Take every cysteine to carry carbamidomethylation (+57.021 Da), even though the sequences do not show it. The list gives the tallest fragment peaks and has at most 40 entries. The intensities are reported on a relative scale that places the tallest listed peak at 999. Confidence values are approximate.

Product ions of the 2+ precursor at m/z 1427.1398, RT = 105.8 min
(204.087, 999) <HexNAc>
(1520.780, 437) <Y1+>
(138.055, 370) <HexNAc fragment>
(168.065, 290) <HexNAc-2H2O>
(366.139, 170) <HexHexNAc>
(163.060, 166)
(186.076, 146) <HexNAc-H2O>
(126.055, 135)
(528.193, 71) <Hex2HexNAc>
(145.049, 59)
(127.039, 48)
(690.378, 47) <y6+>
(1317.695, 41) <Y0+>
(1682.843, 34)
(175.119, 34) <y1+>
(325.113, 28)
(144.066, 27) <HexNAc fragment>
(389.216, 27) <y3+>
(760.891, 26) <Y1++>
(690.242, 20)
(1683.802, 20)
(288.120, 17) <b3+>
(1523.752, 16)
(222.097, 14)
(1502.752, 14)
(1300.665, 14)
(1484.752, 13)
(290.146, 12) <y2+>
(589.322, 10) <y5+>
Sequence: TGEINITSIVDR with an N-glycan of about 1534 Da, composition not settled, taking the precursor as the M+2 isotope peak
Estimated confidence: 0.90
Next best: none
Observed mass: 2852.265 Da

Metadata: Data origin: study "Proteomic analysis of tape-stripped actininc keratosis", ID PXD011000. The biological material was derived from Homo sapiens. Experimental condition: material: skin stratum corneum (tape strip); clinical group: actinic keratosis lesion. The digestion used trypsin. Acquisition details: instrument Q Exactive, fragmentation HCD.